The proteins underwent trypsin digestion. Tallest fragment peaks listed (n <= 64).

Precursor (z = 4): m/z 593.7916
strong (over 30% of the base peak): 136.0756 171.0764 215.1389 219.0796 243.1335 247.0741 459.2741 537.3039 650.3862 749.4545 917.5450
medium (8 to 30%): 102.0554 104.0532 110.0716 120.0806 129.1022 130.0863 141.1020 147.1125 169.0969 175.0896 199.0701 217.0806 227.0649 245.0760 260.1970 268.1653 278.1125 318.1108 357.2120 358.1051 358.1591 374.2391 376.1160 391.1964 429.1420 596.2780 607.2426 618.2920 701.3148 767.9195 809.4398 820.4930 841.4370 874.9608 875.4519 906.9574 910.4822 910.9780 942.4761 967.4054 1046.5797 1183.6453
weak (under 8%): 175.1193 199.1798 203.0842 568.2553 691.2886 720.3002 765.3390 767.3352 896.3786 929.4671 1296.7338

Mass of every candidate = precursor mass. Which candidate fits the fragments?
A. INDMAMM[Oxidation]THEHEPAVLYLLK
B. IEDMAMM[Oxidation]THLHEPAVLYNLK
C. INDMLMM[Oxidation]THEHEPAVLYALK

Pick B, IEDMAMM[Oxidation]THLHEPAVLYNLK.

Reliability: strong
Annotated peaks: [(147.1125, "y1"), (260.1970, "y2"), (374.2391, "y3"), (537.3039, "y4"), (650.3862, "y5"), (749.4545, "y6"), (820.4930, "y7"), (917.5450, "y8"), (459.2741, "y8(2+)"), (1046.5797, "y9"), (1183.6453, "y10"), (1296.7338, "y11"), (767.9195, "y13(2+)"), (841.4370, "y14(2+)"), (906.9574, "y15(2+)"), (942.4761, "y16(2+)"), (243.1335, "b2"), (358.1591, "b3"), (129.1022, "y1-H2O"), (130.0863, "y1-NH3"), (357.2120, "y3-NH3"), (809.4398, "y14-CH4SO(2+)"), (874.9608, "y15-CH4SO(2+)"), (910.4822, "y16-CH4SO(2+)"), (215.1389, "a2"), (141.1020, "int. PA-CO"), (169.0969, "int. PA"), (175.0896, "int. MA-CO"), (203.0842, "int. MA"), (217.0806, "int. ED-CO"), (219.0796, "int. DM-CO"), (227.0649, "int. ED-H2O"), (245.0760, "int. ED"), (247.0741, "int. DM"), (268.1653, "int. PAV"), (278.1125, "int. YN"), (318.1108, "int. DMA"), (358.1051, "int. EDM-H2O"), (376.1160, "int. EDM"), (391.1964, "int. LYN"), (102.0554, "imm E"), (104.0532, "imm M"), (110.0716, "imm H"), (136.0756, "imm Y"), (910.9780, "y16-CH4SO(2+) iso1")]